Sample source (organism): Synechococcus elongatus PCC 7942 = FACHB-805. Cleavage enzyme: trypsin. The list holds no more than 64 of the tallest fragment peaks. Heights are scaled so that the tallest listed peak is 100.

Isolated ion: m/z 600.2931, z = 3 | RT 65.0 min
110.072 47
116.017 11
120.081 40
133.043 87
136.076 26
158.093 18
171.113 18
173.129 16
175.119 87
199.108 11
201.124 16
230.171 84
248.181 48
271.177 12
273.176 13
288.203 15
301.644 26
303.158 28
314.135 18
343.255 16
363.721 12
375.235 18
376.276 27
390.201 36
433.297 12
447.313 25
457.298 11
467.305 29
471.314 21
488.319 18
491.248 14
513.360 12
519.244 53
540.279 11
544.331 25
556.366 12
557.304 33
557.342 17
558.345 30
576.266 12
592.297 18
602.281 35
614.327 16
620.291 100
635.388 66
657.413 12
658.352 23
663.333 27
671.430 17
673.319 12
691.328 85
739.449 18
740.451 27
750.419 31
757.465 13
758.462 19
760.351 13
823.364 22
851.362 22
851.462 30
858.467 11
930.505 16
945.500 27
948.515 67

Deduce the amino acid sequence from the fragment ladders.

For precursor m/z 600.2931 and charge 3+: neutral mass 1797.857 Da.

The y series is read from the C-terminus and starts from water plus a proton (19.018):
y1 175.119: +156.101 = R
y2 288.203: +113.084 = L/I
y3 375.235: +87.032 = S
y4 488.319: +113.084 = L/I
y5 635.388: +147.069 = F
y6 750.419: +115.031 = D
y7 851.462: +101.043 = T
y8 948.515: +97.053 = P
End of the y ladder to MH+: 850.35 = an unassigned stretch

The b series is read from the N-terminus and starts from a proton (1.007):
b1 390.201: +389.194 = C(+57.02) with the terminal +229.16
b2 519.244: +129.043 = E
b3 620.291: +101.047 = T
b4 691.328: +71.037 = A
b5 851.362: +160.034 = C(+57.02)

This spectrum was matched to [+229.1629]-C[+57.0215]ETAC[+57.0215]PTDFLSIR, which has a computed mass of 1797.859 Da. The mass differences alone cannot distinguish L from I.

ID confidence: confident
Peak annotations:
120.081  imm F
133.043  imm C(cam)
158.093  y1-NH3+
171.113  PT-CO internal
173.129  LS-CO internal
175.119  y1+
199.108  PT internal
201.124  LS internal
230.171  whole tag
271.177  y2-NH3+
288.203  y2+
314.135  PTD internal
375.235  y3+
390.201  b1+
488.319  y4+
491.248  a2+
519.244  b2+
592.297  a3+
602.281  b3-H2O+
620.291  b3+
635.388  y5+
663.333  a4+
673.319  b4-H2O+
691.328  b4+
750.419  y6+
823.364  a5+
851.362  b5+
851.462  y7+
930.505  y8-H2O+
948.515  y8+